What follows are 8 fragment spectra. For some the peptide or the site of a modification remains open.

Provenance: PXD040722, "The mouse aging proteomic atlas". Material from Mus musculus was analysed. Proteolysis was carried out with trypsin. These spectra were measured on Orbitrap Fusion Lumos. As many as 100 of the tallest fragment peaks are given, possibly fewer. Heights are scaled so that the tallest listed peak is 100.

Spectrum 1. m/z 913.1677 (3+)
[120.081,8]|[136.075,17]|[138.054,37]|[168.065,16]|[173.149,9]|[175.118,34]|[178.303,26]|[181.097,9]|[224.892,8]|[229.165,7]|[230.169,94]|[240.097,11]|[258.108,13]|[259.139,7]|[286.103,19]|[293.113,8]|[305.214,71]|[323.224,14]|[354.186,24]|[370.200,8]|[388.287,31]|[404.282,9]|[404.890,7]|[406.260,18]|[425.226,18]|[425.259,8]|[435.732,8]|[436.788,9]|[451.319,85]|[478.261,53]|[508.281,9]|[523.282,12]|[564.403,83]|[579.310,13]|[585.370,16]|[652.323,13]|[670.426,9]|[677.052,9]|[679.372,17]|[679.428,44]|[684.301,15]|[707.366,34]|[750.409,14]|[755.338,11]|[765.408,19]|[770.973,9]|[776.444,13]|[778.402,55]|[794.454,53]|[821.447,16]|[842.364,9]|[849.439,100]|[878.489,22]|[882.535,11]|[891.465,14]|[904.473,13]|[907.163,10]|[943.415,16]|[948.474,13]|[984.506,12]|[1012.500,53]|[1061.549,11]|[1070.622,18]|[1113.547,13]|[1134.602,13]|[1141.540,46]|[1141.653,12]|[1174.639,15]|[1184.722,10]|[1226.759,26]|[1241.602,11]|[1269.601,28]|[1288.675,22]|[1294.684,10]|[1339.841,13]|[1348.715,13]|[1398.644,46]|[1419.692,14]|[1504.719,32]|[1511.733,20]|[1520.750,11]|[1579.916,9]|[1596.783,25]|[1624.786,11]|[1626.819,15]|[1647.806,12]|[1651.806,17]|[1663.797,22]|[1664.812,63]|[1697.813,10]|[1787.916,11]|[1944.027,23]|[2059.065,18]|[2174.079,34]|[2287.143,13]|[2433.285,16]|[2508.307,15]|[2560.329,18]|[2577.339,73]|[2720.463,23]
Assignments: y(1) +K[TMTpro] (451.32), y(2) +L (564.40), y(3) +D (679.43), y(4) +D (794.45), y(5) +K[TMTpro] (1226.76), y(6) +L (1339.84), y(6)^2 (670.43), b(2) +[TMTpro]-Q[Ammonia-loss]Y (579.31), b(3) +Q (707.37), b(4) +A (778.40), b(5) +A (849.44), b(6) +Y (1012.50), b(7) +E (1141.54), b(8) +Q (1269.60), b(9) +E (1398.64), b(10) +L (1511.73), b(11) +K[TMTpro] (1944.03), b(12) +D (2059.07), b(13) +D (2174.08), y(4)-H2O (776.44), y(8)-NH3 (1579.92), a(3) (679.37), a(4) (750.41), a(5) (821.45), a(6) (984.51), a(7) (1113.55), a(8) (1241.60), p-H2O^3 (907.16), imm Y (136.08), whole tag (305.21)
Hits: {"[TMTpro]-Q[Ammonia-loss]YQAAYEQELK[TMTpro]DDLK[TMTpro]": "70%"}

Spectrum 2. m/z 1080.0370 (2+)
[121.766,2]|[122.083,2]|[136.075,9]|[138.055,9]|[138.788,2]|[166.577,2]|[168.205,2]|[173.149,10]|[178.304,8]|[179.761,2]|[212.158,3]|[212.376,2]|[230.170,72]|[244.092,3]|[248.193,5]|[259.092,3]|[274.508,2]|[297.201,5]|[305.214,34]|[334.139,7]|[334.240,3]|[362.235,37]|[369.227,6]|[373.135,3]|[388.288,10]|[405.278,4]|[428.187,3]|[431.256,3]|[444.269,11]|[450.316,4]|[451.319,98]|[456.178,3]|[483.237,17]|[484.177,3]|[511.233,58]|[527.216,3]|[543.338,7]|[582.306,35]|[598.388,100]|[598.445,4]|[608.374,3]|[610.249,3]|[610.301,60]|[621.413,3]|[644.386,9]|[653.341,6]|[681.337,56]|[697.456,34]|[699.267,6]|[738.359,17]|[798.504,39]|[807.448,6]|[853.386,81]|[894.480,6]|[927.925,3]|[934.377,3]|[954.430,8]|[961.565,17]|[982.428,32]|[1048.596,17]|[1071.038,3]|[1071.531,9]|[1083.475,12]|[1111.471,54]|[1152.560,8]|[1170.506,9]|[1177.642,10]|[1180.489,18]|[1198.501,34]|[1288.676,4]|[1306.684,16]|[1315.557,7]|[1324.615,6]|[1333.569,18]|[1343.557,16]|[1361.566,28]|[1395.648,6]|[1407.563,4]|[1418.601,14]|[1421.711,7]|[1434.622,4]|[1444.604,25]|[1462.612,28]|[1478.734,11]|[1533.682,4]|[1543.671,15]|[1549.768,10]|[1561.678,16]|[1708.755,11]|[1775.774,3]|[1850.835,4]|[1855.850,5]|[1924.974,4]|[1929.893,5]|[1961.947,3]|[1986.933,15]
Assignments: y(1) +K[+304.2071] (451.32), y(2) +F (598.39), y(3) +V (697.46), y(4) +T (798.50), y(5) +Y (961.57), y(6) +S (1048.60), y(7) +E (1177.64), y(8) +E (1306.68), y(9) +D (1421.71), y(10) +G (1478.73), y(11) +A (1549.77), b(1) +[+304.2071]-G (362.24), b(2) +C[+45.9877] (511.23), b(3) +V (610.30), b(4) +A (681.34), b(5) +G (738.36), b(6) +D (853.39), b(7) +E (982.43), b(8) +E (1111.47), b(9) +S (1198.50), b(10) +Y (1361.57), b(11) +T (1462.61), b(12) +V (1561.68), b(13) +F (1708.76), y(8)-H2O (1288.68), b(9)-H2O (1180.49), b(10)-H2O (1343.56), b(11)-H2O (1444.60), b(12)-H2O (1543.67), a(1) (334.24), a(2) (483.24), a(3) (582.31), a(4) (653.34), a(7) (954.43), a(8) (1083.48), a(9) (1170.51), a(10) (1333.57), a(11) (1434.62), a(12) (1533.68), p-H2O^2 (1071.04), p-NH3^2 (1071.53), int AGD (244.09), int EE (259.09), int AGDE (373.14), imm Y (136.08), whole tag (305.21)
Hits: {"[+304.2071]-GC[+45.9877]VAGDEESYTVFK[+304.2071]": "90%"}
Protein's organism: Mus musculus

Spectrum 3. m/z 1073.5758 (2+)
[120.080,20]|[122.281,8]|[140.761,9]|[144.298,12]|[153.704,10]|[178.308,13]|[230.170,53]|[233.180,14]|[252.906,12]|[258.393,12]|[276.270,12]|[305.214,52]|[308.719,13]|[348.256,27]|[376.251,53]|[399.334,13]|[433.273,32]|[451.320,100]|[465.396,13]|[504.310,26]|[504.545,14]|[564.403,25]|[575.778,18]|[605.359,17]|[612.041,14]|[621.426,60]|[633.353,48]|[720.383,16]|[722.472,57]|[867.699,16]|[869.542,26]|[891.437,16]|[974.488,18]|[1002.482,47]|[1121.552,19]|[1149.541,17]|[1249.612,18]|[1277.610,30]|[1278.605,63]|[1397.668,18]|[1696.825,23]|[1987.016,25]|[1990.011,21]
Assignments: y(1) +K[TMTpro] (451.32), y(2) +I (564.40), y(3) +G (621.43), y(4) +T (722.47), y(5) +F (869.54), b(1) +[TMTpro]-A (376.25), b(2) +G (433.27), b(3) +A (504.31), b(4) +E (633.35), b(5) +S (720.38), b(8) +D[Dehydrated]GQ (1002.48), b(9) +F (1149.54), b(10) +Q (1277.61), a(1) (348.26), a(4) (605.36), a(8) (974.49), a(9) (1121.55), a(10) (1249.61), imm F (120.08), whole tag (305.21)
Hits: {"[TMTpro]-AGAESD[Dehydrated]GQFQFTGIK[TMTpro]": "85%"}
Modified residues: a TMTpro tag on the N-terminus, dehydration on D6 and a TMTpro tag on K15; Calculated mass: 2145.1352 Da; Protein's organism: Mus musculus

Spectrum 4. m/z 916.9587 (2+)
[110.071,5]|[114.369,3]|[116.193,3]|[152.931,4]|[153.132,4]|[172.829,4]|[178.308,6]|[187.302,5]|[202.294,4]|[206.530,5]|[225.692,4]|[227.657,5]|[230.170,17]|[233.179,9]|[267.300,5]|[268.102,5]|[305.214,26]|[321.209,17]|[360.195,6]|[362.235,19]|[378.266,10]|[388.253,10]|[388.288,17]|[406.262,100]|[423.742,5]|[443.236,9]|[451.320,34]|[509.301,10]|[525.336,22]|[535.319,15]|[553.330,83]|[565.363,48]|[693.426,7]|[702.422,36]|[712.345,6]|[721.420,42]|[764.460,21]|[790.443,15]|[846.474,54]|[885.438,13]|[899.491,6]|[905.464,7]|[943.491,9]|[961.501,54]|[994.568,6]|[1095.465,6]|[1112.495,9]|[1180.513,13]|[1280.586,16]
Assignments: y(1) +K[+304.2071] (451.32), y(2) +N (565.36), y(3) +H (702.42), y(5) +GS (846.47), y(5)^2 (423.74), y(6) +D (961.50), b(1) +[+304.2071]-T (406.26), b(2) +F (553.33), b(4) +PA (721.42), y(6)-H2O (943.49), b(2)-H2O (535.32), a(1) (378.27), a(2) (525.34), a(4) (693.43), imm H (110.07), whole tag (305.21)
Hits: {"[+304.2071]-TFPAC[+45.9877]DGSHNK[+304.2071] at M+2": "75%"}

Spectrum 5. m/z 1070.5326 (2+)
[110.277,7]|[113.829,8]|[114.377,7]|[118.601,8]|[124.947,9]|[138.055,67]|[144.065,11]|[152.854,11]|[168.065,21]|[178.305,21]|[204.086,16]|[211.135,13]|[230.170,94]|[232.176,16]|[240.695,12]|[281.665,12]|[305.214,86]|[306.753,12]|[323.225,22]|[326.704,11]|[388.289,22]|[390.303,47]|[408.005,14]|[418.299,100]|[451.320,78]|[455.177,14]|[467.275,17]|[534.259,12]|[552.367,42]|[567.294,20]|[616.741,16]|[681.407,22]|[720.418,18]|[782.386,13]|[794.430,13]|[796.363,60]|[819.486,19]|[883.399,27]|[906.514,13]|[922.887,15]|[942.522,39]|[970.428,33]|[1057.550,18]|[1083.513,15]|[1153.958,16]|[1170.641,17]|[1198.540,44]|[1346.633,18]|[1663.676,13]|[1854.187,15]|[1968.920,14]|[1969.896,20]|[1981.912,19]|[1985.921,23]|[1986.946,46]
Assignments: y(1) +K[+304.2071] (451.32), y(2) +T (552.37), y(3) +E (681.41), y(5) +FN (942.52), y(6) +D (1057.55), y(7) +L (1170.64), b(1) +[+304.2071]-L (418.30), b(2) +C[+45.9877] (567.29), b(4) +ND (796.36), b(5) +S (883.40), b(6) +S (970.43), b(7) +L (1083.51), b(8) +D (1198.54), a(1) (390.30), whole tag (305.21)
Hits: {"[+304.2071]-LC[+45.9877]NDSSLDFNETK[+304.2071]": "90%"}
Protein's organism: Mus musculus

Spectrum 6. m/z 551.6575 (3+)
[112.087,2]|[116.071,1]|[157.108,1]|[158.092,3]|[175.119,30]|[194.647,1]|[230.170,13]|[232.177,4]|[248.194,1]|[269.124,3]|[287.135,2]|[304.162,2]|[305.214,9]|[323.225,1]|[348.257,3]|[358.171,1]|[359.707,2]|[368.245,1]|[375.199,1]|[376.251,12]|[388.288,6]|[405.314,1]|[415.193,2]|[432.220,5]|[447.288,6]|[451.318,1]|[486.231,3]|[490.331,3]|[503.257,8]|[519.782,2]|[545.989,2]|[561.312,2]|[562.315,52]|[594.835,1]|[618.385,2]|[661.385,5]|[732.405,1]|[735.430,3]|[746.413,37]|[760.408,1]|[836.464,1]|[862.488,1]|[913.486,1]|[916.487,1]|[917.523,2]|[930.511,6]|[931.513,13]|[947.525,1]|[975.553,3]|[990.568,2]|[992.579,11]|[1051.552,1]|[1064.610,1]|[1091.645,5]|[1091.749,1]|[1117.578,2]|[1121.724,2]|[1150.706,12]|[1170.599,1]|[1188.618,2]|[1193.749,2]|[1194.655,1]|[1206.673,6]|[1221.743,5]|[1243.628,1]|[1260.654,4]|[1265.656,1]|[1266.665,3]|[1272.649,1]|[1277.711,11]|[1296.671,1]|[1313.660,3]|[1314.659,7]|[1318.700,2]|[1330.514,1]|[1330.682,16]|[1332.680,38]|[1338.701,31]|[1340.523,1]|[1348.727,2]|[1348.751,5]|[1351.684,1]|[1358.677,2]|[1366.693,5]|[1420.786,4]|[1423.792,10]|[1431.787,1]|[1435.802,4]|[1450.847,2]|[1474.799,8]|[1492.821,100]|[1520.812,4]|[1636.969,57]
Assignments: y(1) +R (175.12), y(2) +E (304.16), y(3) +A (375.20), y(4) +G (432.22), y(5) +A (503.26), y(7) +GK[TMTpro] (992.58), y(8) +V (1091.65), y(9) +D (1206.67), y(10) +A (1277.71), b(1) +[TMTpro]-A (376.25), b(2) +A (447.29), b(3) +D (562.32), b(4) +V (661.39), b(6) +GK[TMTpro] (1150.71), b(7) +A (1221.74), y(1)-H2O (157.11), y(1)-NH3 (158.09), y(2)-NH3 (287.14), y(3)-NH3 (358.17), y(4)-NH3 (415.19), y(5)-NH3 (486.23), y(7)-NH3 (975.55), y(9)-H2O^2 (594.84), a(1) (348.26), a(7) (1193.75), int GK[TMTpro]AG (618.39), imm R-NH3 (112.09), whole tag (305.21)
Hits: {"[TMTpro]-AADVGK[TMTpro]AGAER": "99%"}
Modified residues: a TMTpro tag on the N-terminus and a TMTpro tag on K6; Calculated mass: 1651.9503 Da; Protein's organism: Mus musculus

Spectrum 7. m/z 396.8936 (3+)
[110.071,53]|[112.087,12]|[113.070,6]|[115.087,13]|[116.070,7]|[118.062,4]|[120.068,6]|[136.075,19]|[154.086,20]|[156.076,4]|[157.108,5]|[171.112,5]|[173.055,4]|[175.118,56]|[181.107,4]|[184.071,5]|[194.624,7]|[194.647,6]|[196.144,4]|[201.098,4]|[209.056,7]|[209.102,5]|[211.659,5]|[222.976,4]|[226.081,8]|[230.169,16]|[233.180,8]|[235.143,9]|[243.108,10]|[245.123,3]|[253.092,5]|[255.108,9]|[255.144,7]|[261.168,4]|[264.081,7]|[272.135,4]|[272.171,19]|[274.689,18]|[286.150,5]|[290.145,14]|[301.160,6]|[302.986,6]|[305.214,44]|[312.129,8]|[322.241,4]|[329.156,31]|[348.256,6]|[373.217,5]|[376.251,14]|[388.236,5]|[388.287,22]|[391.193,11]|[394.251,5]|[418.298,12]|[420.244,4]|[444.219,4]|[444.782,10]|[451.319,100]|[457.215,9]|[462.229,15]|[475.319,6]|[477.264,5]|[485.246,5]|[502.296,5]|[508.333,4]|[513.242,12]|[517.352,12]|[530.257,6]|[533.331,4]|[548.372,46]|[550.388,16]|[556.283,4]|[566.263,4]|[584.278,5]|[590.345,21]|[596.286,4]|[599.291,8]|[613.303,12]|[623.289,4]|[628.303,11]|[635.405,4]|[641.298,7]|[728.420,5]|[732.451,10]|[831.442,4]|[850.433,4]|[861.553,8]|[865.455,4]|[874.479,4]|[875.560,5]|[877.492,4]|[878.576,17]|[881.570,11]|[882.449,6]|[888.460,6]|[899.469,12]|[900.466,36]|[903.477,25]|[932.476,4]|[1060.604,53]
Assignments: y(1) +K[TMTpro] (451.32), y(2) +P (548.37), y(2)^2 (274.69), y(3) +S (635.41), y(4) +P (732.45), y(5)^2 +R (444.78), y(6)^2 +D (502.30), y(7) +G (1060.60), b(5) (457.22), b(7) +PS (641.30), b(7)-H2O (623.29), a(7) (613.30), int GDR (329.16), imm R-NH3 (112.09), whole tag (305.21)
Hits: {"GAGDRPSPK[TMTpro]": "99%"}
Modified residues: a TMTpro tag on K9; Calculated mass: 1187.6583 Da; Protein's organism: Mus musculus

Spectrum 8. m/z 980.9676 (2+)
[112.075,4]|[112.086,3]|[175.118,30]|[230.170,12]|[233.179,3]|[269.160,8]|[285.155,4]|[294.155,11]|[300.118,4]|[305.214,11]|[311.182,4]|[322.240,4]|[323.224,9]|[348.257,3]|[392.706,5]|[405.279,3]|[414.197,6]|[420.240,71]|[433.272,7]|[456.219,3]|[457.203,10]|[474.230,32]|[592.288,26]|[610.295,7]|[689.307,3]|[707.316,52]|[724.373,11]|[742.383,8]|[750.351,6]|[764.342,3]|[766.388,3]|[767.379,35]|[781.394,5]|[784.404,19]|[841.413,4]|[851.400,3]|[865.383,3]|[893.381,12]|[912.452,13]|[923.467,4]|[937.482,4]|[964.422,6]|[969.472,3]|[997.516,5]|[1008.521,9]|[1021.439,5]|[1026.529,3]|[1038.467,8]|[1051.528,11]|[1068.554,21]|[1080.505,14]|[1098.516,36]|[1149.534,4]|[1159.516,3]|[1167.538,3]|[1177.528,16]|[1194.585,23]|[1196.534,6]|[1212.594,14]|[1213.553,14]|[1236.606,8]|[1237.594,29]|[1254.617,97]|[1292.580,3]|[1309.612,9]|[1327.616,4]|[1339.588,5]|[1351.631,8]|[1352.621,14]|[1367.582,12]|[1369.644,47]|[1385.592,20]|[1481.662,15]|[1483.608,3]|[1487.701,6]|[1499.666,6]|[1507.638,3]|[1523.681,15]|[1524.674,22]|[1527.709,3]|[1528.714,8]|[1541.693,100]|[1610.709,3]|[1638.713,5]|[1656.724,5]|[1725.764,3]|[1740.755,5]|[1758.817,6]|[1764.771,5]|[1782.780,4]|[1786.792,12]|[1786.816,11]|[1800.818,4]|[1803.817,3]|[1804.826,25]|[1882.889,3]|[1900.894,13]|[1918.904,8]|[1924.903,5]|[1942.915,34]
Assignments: no assignments
Hits: no reliable match